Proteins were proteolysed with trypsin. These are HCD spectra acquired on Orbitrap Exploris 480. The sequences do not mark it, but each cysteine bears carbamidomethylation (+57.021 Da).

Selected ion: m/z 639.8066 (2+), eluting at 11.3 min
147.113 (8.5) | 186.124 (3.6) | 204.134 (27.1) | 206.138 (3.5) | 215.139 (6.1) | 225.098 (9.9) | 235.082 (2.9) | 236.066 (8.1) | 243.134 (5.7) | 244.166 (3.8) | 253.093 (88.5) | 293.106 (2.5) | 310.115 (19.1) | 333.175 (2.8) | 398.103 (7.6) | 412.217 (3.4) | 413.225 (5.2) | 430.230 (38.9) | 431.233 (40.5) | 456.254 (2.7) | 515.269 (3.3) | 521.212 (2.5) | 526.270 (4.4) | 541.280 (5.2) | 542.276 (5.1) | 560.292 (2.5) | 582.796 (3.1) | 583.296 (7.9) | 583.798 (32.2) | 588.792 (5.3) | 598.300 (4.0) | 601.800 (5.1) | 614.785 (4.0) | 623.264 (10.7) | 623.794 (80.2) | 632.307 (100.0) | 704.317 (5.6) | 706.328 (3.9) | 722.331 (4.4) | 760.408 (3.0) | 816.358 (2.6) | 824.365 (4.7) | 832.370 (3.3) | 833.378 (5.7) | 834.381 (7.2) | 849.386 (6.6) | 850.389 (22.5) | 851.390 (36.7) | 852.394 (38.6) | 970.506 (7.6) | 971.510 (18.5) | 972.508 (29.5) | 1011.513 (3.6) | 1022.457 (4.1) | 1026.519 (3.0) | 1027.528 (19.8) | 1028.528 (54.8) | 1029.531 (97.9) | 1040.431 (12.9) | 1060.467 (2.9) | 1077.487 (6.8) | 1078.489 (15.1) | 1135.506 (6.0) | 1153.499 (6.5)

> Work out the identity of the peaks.
147.113: y1+; 204.134: y2+; 333.175: y3+; 430.230: y4+; 1026.519: y10+; 253.093: b2+; 310.115: b3+; 521.212: b5+; 849.386: b8+; 186.124: y2-H2O+; 412.217: y4-H2O+; 235.082: b2-H2O+; 225.098: a2+

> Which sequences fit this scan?
DHGPNSLQPEGK [almost certain]

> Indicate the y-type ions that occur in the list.
y1, y2, y3, y4 and y10.